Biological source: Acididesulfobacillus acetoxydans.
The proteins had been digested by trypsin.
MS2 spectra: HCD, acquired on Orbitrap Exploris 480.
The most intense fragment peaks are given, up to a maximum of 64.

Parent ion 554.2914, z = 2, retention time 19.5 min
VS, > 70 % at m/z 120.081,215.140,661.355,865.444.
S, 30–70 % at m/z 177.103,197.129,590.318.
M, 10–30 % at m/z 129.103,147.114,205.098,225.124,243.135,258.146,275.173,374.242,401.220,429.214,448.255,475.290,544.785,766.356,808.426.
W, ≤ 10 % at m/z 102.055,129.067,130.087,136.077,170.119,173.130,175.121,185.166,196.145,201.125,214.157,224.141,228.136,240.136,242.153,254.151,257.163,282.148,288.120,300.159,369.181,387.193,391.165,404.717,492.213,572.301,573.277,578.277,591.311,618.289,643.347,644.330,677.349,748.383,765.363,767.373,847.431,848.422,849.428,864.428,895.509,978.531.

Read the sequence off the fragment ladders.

Neutral precursor mass: 1106.568 Da, from m/z 554.2914 at charge 2+.

y fragments, read from the C-terminus, starting with one water and one proton (19.018):
y1 147.114: +128.096 = K
y2 275.173: +128.059 = Q
y3 374.242: +99.069 = V
y4 475.290: +101.048 = T
y5 590.318: +115.028 = D
y6 661.355: +71.037 = A
y7 808.426: +147.071 = F
y8 865.444: +57.018 = G
y9 978.531: +113.087 = L/I
Last y ion to MH+: 129.04 = E

Reading from the N-terminal end, the b series starts at a proton (1.007):
b2 243.135: +242.128 = a gap that could be E + L/I, or K + N
b3 300.159: +57.024 = G

The peptide assignment is ELGFADTVQK, for which the calculated mass is 1106.561 Da. Note that the steps do not separate L from I.

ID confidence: near certain, 99%
Assigned peaks:
| m/z | ion |
|---|---|
| 102.055 | a1 |
| 120.081 | immonium F |
| 129.103 | y1-H2O |
| 130.087 | y1-NH3 |
| 147.114 | y1 |
| 173.130 | int TV-CO |
| 177.103 | int GF-CO |
| 201.125 | int TV |
| 205.098 | int GF |
| 215.140 | a2 |
| 225.124 | b2-H2O |
| 228.136 | int VQ |
| 243.135 | b2 |
| 257.163 | y2-H2O |
| 258.146 | y2-NH3 |
| 275.173 | y2 |
| 282.148 | b3-H2O |
| 288.120 | int ADT |
| 300.159 | b3 |
| 374.242 | y3 |
| 387.193 | int ADTV |
| 391.165 | int GFAD |
| 404.717 | y7^2 |
| 429.214 | b4-H2O |
| 475.290 | y4 |
| 572.301 | y5-H2O |
| 590.318 | y5 |
| 643.347 | y6-H2O |
| 644.330 | y6-NH3 |
| 661.355 | y6 |
| 808.426 | y7 |
| 847.431 | y8-H2O |
| 848.422 | y8-NH3 |
| 865.444 | y8 |
| 978.531 | y9 |